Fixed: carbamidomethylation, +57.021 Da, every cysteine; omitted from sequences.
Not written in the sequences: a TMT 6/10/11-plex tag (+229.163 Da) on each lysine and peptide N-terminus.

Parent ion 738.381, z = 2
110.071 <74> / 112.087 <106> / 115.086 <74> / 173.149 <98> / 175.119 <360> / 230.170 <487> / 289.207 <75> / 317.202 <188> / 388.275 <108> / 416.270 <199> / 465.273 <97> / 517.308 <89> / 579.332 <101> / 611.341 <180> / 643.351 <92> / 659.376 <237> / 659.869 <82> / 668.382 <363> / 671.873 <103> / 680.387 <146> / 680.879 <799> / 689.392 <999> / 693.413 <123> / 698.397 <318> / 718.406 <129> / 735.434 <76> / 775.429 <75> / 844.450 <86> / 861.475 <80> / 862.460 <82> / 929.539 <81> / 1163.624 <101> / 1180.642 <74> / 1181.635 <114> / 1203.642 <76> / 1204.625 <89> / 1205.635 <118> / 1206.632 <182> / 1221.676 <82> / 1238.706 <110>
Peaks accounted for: 175.119 = y1 | 517.308 = y4 | 317.202 = b1 | 416.270 = b2 | 579.332 = b3 | 735.434 = b4 | 643.351 = y6-H3PO4 | 718.406 = b4-NH3 | 775.429 = b5-NH3 | 861.475 = b6-H3PO4 | 289.207 = a1 | 388.275 = a2 | 689.392 = precursor-H3PO4++ | 112.087 = R-NH3 immonium | 230.170 = tag ion
Best hit: SVYRGS(ph)LTQR
Estimated confidence: 90%
Not ruled out: SVYRGSLT(ph)QR - 5%
Positional isomers that this scan does not fully resolve.
Formula: C57[13C]4H104N18[15N]O21P | Monoisotopic mass: 1474.7496 Da | Intensity explained: 45% | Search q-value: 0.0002 | From protein: Melanophilin (MLPH, Q9BV36) | Order not shown by the fragments: G5-S6, L7-Q9

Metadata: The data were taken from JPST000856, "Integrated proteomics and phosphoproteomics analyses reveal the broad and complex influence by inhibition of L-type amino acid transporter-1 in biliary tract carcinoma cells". The origin of the sample is Homo sapiens. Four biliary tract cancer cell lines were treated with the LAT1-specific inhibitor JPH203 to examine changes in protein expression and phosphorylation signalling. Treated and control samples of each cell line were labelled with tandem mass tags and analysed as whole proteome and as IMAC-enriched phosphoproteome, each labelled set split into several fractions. The sample: strain: HuCCT1; material: biliary tract cancer cells; extract: IMAC phosphopeptide enrichment. Digestion was done with trypsin. Acquisition was done on Q Exactive.